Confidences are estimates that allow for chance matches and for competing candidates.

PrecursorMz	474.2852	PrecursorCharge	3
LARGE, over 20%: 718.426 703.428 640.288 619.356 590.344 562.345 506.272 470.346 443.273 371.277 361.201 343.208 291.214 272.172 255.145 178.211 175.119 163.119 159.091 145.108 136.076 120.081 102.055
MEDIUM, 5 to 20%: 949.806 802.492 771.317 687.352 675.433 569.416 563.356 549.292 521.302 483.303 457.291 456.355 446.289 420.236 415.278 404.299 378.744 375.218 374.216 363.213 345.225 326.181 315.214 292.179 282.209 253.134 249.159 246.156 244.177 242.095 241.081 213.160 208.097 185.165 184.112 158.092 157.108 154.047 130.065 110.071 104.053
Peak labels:
y1 +R 175.12
y2 +P 272.17
y3 +A 343.21
y4 +Y 506.27
y5 +I 619.36
y6 +V 718.43
b1 +[iTRAQ4plex]-V 244.18
b2 +A 315.21
b3 +Q 443.27
b4 +F 590.34
b5 +L 703.43
b6 +V 802.49
y1-H2O 157.11
y1-NH3 158.09
y2-NH3 255.15
y3-NH3 326.18
a3 415.28
a4 562.35
a5 675.43
int(LV-CO) 185.17
int(LV) 213.16
immonium F 120.08
immonium Y 136.08
whole tag 145.11
Suggested sequence: [iTRAQ4plex]-VAQFLVIYAPR (0.99)
Modified residues: an iTRAQ 4-plex tag on the N-terminus; Chemical formula: C66[13C]3H109N16[15N]O15; Calculated mass: 1419.8360 Da; Precursor error: -1.6 ppm; Matched intensity: 57%; Bond coverage: 10 of 10; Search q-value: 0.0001; Organism: Mus musculus; Observed mass: 1419.834 Da; Stretches of unproven order: none

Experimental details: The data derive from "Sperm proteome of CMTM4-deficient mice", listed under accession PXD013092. The biological source of the sample is Mus musculus. Sample conditions: material: sperm; itraq mix: Cmtm4 knockout and wild type. Protease used: trypsin. The instrument in this experiment was Q Exactive.